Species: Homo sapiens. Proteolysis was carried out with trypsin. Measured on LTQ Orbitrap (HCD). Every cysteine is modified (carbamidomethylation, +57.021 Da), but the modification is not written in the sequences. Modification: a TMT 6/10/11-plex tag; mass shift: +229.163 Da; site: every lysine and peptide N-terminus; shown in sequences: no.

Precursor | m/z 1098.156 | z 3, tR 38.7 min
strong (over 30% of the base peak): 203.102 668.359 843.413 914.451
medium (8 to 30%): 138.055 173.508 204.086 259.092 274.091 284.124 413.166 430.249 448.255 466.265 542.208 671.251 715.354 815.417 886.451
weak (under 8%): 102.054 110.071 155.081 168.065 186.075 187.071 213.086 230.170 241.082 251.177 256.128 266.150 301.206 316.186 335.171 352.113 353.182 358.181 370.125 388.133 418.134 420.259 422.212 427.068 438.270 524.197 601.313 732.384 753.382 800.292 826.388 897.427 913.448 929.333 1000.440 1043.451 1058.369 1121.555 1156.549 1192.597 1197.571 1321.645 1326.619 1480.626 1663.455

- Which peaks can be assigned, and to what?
  * 203.102 = y2 +PS
* 316.186 = y3 +L
* 668.359 = y7
* 1121.555 = y11
* 1192.597 = y12 +A
* 1321.645 = y13 +E
* 301.206 = b1 +A
* 430.249 = b2 +E
* 601.313 = b4 +GN
* 715.354 = b5 +N
* 843.413 = b6 +Q
* 914.451 = b7 +A
* 1197.571 = b10 +PGE
* 1326.619 = b11 +E
* 826.388 = b6-NH3
* 897.427 = b7-NH3
* 1480.626 = b26-NH3(2+)
* 815.417 = a6
* 886.451 = a7
* 155.081 = int(PG)
* 187.071 = int(EG)
* 241.082 = int(EE-H2O)
* 256.128 = int(PAS)
* 259.092 = int(EE)
* 266.150 = int(PPA)
* 284.124 = int(PGE)
* 353.182 = int(PPAS)
* 370.125 = int(EEE-H2O)
* 388.133 = int(EEE)
* 413.166 = int(PGEE)
* 466.265 = int(PPASL)
* 542.208 = int(PGEEE)
* 671.251 = int(PGEEEE)
* 102.054 = imm(E)
* 110.071 = imm(H)
* 230.170 = intact tag

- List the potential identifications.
  AEGNNQAPGEEEEEEEEATNTHPPASLPS
Probability: 0.99
Close rivals: n/a

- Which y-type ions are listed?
  y2, y3, y7, y11, y12 and y13.

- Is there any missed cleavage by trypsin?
  Zero missed sites.